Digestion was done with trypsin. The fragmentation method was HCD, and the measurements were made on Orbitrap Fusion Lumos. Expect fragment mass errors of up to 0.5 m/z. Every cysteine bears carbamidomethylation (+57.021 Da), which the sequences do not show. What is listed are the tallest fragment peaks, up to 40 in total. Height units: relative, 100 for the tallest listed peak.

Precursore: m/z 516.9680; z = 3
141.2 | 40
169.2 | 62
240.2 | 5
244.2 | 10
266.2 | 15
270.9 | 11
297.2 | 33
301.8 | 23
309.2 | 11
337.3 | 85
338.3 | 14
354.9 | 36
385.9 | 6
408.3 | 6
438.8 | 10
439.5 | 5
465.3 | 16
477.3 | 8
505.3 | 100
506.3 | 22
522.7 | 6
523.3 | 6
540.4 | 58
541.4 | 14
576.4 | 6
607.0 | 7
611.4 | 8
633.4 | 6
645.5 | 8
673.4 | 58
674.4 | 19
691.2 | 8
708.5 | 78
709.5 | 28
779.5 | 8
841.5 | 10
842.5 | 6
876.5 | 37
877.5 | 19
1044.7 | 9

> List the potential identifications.
PAPAPAPAPAPAPAKPK 99%

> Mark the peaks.
505.3 (b6 or b12++), 337.3 (b4 or b8++), 708.5 (y7), 169.2 (b2), 673.4 (b8), 540.4 (y5), 141.2 (a2), 876.5 (y9), 354.9 (y7++), 709.5 (y7 isotope), 301.8 (b7++), 674.4 (b8 isotope), 877.5 (y9 isotope), 266.2 (b3), 541.4 (y5 isotope), 309.2 (a4), 270.9 (y5++), 841.5 (b10), 244.2 (y2), 438.8 (y9++), 1044.7 (y11), 611.4 (y6), 691.2 (y15++), 477.3 (a6), 779.5 (y8), 607.0 (y13++), 385.9 (b9++), 842.5 (b10 isotope), 633.4 (y14-H2O++)

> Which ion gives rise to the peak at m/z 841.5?
Assignment for m/z 841.5: b10, i.e. the first 10 residues (PAPAPAPAPA), charge 1+.

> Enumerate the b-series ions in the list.
b2, b3, b7, b8, b9 and b10.